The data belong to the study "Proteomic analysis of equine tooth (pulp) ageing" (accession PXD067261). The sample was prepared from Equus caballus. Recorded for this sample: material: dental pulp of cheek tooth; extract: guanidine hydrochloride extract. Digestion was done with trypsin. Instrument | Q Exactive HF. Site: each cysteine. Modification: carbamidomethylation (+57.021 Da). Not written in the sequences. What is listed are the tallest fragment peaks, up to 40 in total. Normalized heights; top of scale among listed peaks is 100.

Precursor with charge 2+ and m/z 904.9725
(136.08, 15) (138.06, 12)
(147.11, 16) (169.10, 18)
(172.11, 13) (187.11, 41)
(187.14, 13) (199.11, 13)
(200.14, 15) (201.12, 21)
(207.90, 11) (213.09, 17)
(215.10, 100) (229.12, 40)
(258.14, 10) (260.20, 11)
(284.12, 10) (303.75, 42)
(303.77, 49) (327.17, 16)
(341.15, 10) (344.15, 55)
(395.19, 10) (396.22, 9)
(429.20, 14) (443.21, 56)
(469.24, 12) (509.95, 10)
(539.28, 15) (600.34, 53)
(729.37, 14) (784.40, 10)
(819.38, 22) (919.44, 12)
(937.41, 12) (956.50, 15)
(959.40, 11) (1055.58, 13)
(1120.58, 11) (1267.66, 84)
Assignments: 187.11 [a2] | 200.14 [internal AK] | 201.12 [internal DI-CO] | 213.09 [internal PD] | 215.10 [b2] | 229.12 [internal DI] | 260.20 [y2] | 284.12 [internal EGP] | 341.15 [internal GPDA] | 344.15 [internal DID] | 443.21 [b4] | 539.28 [internal PDVNI] | 600.34 [y6] | 729.37 [y7] | 1055.58 [y10] | 1267.66 [y12]
Top candidate: VDIDVPDVNIEGPDAKL, probability 99%
Share of listed intensity explained: 60% | Bonds covered: 7 of 16 | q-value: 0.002 | Source protein: AHNAK nucleoprotein (AHNAK, A0A3Q2HJF2) | Organism: Equus caballus | Neutral mass: 1807.930 Da | Specificity: one end was not made by the enzyme